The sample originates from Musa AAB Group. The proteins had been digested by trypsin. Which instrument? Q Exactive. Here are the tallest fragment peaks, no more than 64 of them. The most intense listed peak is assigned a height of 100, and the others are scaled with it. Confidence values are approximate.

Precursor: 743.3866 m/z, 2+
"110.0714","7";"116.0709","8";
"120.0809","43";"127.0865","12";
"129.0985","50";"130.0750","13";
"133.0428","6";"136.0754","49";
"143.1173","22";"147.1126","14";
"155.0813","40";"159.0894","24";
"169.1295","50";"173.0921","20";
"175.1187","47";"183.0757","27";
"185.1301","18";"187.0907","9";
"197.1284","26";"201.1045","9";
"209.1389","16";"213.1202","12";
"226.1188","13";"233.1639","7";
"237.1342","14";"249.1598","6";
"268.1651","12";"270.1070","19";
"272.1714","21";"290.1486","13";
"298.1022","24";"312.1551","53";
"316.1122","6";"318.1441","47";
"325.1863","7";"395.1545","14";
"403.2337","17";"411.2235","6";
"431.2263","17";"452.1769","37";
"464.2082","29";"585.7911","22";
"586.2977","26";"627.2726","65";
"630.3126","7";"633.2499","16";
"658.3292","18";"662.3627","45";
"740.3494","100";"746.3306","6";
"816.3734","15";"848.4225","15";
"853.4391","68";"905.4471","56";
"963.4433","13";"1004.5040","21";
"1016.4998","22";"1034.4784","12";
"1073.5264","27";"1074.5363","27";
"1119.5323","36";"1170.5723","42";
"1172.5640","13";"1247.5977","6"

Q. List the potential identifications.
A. GLPVDVGGEPGYAVR
Confidence: confident
Alternatives: none in contention

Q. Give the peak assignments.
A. [(905.4471, "y9"), (312.1551, "int PVD"), (136.0754, "imm Y"), (175.1187, "y1"), (318.1441, "int PGY"), (662.3627, "y6"), (1119.5323, "y11"), (143.1173, "a2"), (1004.5040, "y10"), (658.3292, "y13++"), (848.4225, "y8"), (268.1651, "b3"), (411.2235, "int PVDV")]